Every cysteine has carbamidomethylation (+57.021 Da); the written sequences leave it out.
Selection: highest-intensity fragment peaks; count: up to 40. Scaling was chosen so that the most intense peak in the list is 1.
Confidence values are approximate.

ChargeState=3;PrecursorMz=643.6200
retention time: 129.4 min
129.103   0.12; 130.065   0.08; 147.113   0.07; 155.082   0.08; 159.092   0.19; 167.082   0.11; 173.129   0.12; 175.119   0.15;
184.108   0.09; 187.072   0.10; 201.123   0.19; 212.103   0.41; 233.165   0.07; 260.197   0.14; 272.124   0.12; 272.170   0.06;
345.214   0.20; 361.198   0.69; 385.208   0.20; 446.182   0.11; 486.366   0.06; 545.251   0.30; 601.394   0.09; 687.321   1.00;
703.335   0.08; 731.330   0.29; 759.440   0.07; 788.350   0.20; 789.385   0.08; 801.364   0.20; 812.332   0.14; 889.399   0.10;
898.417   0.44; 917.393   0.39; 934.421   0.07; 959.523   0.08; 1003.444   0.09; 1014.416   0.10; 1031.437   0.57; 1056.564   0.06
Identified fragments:
m/z 159.092: imm. W
m/z 175.119: y1
m/z 184.108: int. NP-CO
m/z 187.072: int. GE
m/z 212.103: int. NP
m/z 361.198: y2
m/z 446.182: b3
m/z 545.251: b4
m/z 687.321: y5
m/z 703.335: a5
m/z 731.330: b5
m/z 788.350: b6
m/z 801.364: y6
m/z 889.399: a7
m/z 898.417: y7
m/z 917.393: b7
m/z 1003.444: a8
m/z 1014.416: b8-NH3
m/z 1031.437: b8
Leading candidate: RCEVWGENPNPNDWR (99%)
Mods: only the fixed ones
Theoretical neutral mass: 1927.8384 Da
Mass error: -0.1 ppm
Backbone bonds with an ion: 10 of 14
Species: Homo sapiens
Measured neutral mass: 1927.838 Da
Order not fixed by the main ion series: R1-E3, P11-D13

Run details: The sample was taken from Homo sapiens. Experimental condition: strain: HEK293T; material: cells; method: Q Exactive, data-dependent MS/MS. Protease: trypsin. Fragmentation | HCD.